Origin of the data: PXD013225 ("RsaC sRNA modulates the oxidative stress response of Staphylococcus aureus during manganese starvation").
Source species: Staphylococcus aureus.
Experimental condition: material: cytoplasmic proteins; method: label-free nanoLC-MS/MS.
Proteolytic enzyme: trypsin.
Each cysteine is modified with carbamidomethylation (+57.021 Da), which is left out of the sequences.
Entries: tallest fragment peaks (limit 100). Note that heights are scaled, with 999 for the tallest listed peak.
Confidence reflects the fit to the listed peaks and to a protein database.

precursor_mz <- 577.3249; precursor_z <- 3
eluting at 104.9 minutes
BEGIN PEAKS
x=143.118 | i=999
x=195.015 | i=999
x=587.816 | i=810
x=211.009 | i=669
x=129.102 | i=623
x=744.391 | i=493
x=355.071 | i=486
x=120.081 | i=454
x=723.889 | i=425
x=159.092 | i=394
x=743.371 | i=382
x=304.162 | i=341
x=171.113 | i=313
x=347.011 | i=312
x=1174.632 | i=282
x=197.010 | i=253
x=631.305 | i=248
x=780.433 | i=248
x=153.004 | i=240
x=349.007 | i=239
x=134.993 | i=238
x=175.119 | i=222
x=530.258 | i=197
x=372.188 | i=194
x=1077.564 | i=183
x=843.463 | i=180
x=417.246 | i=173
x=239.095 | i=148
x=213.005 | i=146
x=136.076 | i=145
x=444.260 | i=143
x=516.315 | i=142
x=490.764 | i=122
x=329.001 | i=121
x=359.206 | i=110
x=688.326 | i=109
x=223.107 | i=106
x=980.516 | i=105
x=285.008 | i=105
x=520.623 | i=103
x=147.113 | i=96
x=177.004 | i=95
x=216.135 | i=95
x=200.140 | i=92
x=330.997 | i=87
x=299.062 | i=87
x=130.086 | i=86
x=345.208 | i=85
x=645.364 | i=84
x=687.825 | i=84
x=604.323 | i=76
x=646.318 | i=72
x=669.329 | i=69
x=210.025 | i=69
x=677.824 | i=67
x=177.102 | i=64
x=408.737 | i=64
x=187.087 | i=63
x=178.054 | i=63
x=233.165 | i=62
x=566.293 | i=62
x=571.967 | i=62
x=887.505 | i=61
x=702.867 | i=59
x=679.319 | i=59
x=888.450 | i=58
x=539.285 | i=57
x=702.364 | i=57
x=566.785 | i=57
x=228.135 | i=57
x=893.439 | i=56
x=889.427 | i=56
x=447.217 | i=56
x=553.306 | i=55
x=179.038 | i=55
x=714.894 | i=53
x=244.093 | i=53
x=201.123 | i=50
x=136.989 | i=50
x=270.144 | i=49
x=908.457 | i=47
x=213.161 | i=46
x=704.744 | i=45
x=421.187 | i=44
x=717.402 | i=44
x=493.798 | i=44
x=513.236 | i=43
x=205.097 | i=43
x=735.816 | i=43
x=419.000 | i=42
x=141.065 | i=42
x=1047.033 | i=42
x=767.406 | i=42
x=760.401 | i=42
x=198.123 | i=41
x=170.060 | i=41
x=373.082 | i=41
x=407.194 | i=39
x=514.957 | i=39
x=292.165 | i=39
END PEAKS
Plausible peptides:
1. GIIGSKPPHVLTPEER, secure, 99%
Modified residues: none
Molecular formula: C77H128N22O23
Share of listed intensity explained: 36%
Bond coverage: 11 of 15
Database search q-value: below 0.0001
Neutral mass: 1728.953 Da
Order not shown by the fragments: G1-I2, G4-K6, P13-E14
Annotated peaks: 143.118 is a2+, 171.113 is b2+, 175.119 is y1+, 304.162 is y2+, 444.260 is b9++, 490.764 is y8++, 493.798 is b10++, 513.236 is y4-NH3+, 520.623 is y14+++, 530.258 is y4+, 539.285 is y9++, 587.816 is y10++, 631.305 is y5+, 714.894 is y13-H2O++, 723.889 is y13++, 744.391 is y6+, 780.433 is y14++, 843.463 is y7+, 887.505 is b9+, 980.516 is y8+, 1077.564 is y9+, 1174.632 is y10+